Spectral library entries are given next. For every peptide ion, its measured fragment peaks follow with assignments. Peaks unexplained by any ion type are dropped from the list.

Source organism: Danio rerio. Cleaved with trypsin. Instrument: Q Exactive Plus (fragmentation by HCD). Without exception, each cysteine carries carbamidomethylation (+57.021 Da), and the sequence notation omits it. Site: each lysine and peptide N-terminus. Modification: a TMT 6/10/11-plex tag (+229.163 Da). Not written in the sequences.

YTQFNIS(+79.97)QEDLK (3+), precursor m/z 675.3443
mz:101.071 | rel:8 | annotation:imm(Q)
mz:102.055 | rel:8 | annotation:imm(E)
mz:120.080 | rel:54 | annotation:imm(F)
mz:136.075 | rel:9 | annotation:imm(Y)
mz:230.169 | rel:36 | annotation:whole tag
mz:262.117 | rel:11 | annotation:int(FN)
mz:376.273 | rel:100 | annotation:y1
mz:393.231 | rel:12 | annotation:b1
mz:422.239 | rel:5 | annotation:y5-H2O^2
mz:489.357 | rel:62 | annotation:y2
mz:494.278 | rel:14 | annotation:b2
mz:586.374 | rel:5 | annotation:y3-H2O
mz:594.341 | rel:6 | annotation:a3
mz:604.327 | rel:5 | annotation:b3-H2O
mz:604.383 | rel:60 | annotation:y3
mz:622.336 | rel:66 | annotation:b3
mz:642.680 | rel:6 | annotation:prec-H3PO4^3
mz:715.413 | rel:12 | annotation:y4-H2O
mz:733.425 | rel:37 | annotation:y4
mz:741.408 | rel:11 | annotation:a4
mz:769.403 | rel:46 | annotation:b4
mz:844.456 | rel:12 | annotation:y5-NH3
mz:855.451 | rel:9 | annotation:a5
mz:861.483 | rel:5 | annotation:y5
mz:883.445 | rel:63 | annotation:b5
mz:930.506 | rel:9 | annotation:y6-H3PO4
mz:996.528 | rel:7 | annotation:b6
mz:1043.587 | rel:7 | annotation:y7-H3PO4
mz:1065.547 | rel:7 | annotation:b7-H3PO4
Confidence: firm, 99%